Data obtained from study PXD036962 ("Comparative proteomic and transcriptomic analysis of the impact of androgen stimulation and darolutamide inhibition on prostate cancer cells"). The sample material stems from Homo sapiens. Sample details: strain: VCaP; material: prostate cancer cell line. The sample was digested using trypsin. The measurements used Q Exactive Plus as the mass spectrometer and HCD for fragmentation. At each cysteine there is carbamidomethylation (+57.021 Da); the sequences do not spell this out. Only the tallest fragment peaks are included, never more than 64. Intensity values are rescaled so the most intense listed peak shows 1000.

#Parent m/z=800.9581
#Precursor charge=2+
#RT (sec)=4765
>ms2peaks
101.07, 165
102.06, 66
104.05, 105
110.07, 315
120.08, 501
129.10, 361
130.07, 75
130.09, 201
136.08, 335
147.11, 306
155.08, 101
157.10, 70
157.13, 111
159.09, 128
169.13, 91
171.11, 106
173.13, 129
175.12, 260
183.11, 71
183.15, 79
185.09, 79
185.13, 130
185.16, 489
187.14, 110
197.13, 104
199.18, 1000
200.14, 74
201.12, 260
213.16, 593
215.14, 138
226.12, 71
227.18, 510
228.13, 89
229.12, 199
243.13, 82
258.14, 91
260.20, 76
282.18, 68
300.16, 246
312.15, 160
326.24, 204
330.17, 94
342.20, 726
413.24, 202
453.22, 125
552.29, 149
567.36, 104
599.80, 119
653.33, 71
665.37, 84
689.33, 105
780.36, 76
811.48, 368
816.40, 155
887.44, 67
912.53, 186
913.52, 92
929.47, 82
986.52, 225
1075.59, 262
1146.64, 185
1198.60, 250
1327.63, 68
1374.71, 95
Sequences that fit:
#1 LIDLAYTPFHAVLK | 0.99
PTMs: none
Molecular formula: C78H121N17O19
Calculated monoisotopic mass: 1599.9025 Da
Explained intensity: 66%
Bond coverage: 9 of 13
Precursor neutral mass: 1599.902 Da
Residues the ladder does not order: P8-F9, H10-V12
Peak labels: y1+ (147.11); y2+ (260.20); y5+ (567.36); y7+ (811.48); y8+ (912.53); y9+ (1075.59); y10+ (1146.64); b2+ (227.18); b3+ (342.20); y1-H2O+ (129.10); y1-NH3+ (130.09); a2+ (199.18); LA-CO internal (157.13); AV internal (171.11); LA internal (185.13); VL-CO internal (185.16); ID-CO internal (201.12); VL internal (213.16); ID internal (229.12); DLA internal (300.16); IDLA internal (413.24); PFHA internal (453.22); PFHAV internal (552.29); PFHAVL internal (665.37); imm(H) (110.07); imm(F) (120.08); imm(Y) (136.08)